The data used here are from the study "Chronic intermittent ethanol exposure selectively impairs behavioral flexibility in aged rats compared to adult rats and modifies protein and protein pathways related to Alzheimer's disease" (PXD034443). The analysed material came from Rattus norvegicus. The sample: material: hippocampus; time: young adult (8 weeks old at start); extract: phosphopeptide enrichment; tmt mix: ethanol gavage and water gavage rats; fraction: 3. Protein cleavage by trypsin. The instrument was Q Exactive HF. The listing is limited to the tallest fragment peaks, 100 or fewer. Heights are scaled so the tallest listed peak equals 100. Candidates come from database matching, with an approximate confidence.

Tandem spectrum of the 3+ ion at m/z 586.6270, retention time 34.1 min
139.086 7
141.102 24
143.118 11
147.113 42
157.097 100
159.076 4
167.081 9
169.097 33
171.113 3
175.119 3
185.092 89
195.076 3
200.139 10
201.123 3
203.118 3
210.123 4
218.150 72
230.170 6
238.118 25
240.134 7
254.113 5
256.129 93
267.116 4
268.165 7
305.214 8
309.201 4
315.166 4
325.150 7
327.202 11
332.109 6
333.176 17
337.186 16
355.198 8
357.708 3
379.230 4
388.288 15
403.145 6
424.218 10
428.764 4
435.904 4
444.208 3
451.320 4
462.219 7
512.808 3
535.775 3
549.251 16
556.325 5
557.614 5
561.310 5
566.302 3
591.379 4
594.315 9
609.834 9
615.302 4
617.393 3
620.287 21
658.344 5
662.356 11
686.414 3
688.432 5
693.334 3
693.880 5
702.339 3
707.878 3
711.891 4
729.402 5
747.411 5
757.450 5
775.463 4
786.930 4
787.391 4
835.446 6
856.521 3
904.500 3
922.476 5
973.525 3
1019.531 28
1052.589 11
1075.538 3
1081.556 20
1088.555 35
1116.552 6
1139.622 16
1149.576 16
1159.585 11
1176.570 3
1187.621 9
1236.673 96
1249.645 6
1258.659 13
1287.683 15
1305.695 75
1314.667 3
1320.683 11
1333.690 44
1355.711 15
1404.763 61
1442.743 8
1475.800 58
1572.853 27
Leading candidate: (tmtpro)-GARPAM(ox)SRAVS(ph)APS
Match probability: 70%
Also possible: (tmtpro)-GARPAM(ox)SRAVSAPS(ph), probability 15%
Observed mass: 1756.859 Da
Marked peaks (first sequence): {"y2-H2O+": 185.09, "y3-H2O+": 256.13, "b5++": 379.23, "b9++": 609.83, "b4+": 686.41, "b11-H3PO4++": 693.88, "b12-H3PO4++": 729.40, "b5+": 757.45, "b6+": 904.50}